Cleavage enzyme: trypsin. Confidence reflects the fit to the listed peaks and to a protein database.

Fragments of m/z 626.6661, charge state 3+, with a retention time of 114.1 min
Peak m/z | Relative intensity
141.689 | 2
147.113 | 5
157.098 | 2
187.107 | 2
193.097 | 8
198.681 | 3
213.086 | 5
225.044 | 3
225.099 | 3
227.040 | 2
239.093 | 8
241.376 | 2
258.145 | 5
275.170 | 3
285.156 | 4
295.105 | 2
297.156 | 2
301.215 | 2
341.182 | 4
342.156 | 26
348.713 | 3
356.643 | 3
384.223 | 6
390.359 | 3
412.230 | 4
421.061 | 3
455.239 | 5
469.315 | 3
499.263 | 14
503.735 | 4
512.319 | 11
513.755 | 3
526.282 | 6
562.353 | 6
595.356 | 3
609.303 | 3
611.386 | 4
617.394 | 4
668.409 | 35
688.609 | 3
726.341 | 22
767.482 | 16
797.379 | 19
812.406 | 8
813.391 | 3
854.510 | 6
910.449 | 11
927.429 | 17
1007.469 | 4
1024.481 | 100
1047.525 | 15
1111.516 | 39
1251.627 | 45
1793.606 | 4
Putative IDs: {"KNAVVVGVSPDNAQSHQK": "very high"}
Molecular formula: C79H132N26O27
Error: +0.5 ppm
Share of listed intensity explained: 57%
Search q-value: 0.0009
Measured neutral mass: 1876.976 Da
Order not shown by the fragments: K1-V5, N12-Q14
Assignments: 147.113 y1, 275.170 y2, 412.230 y3, 499.263 y4, 812.406 y7, 927.429 y8, 1024.481 y9, 1111.516 y10, 512.319 b5, 611.386 b6, 668.409 b7, 767.482 b8, 854.510 b9, 258.145 y2-NH3, 609.303 y5-H2O, 503.735 y9-H2O^2, 297.156 b3-NH3, 157.098 internal VG, 187.107 internal VS, 213.086 internal PD, 225.099 internal SH, 285.156 internal NAV, 341.182 internal GVSP, 384.223 internal NAVV